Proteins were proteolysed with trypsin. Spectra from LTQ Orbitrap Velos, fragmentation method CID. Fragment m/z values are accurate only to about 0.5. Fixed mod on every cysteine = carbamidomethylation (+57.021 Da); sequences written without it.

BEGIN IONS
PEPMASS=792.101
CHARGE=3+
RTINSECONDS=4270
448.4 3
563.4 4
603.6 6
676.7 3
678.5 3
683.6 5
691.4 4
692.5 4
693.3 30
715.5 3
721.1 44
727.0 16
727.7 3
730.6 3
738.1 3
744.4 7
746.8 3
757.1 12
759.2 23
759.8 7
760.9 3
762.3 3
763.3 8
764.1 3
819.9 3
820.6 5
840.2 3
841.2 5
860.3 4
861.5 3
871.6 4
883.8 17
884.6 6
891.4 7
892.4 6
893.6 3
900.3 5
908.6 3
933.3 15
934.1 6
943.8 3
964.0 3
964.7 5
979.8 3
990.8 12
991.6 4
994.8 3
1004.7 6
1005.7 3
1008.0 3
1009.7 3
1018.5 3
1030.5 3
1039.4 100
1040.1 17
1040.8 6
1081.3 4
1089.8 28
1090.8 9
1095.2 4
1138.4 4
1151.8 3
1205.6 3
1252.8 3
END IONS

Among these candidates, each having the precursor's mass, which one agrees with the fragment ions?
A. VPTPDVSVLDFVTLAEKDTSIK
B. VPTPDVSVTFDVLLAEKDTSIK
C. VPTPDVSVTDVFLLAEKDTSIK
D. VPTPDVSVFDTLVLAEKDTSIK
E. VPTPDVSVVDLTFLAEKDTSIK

Candidate E: VPTPDVSVVDLTFLAEKDTSIK.

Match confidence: very strong, 99%
Explained peaks:
- y4, 448.4
- y5 +D, 563.4
- y6 +K, 691.4
- y7 +E, 820.6
- y8 +A, 891.4
- y9 +L, 1004.7
- y11 +TF, 1252.8
- y16^2+, 883.8
- y17^2+ +V, 933.3
- y18^2+ +D, 990.8
- y19^2+ +P, 1039.4
- y19^3+, 693.3
- y20^2+ +T, 1089.8
- y20^3+, 727.0
- y21^3+ +P, 759.2
- b10, 1009.7
- y20-H2O^3+, 721.1
- y9 M+1, 1005.7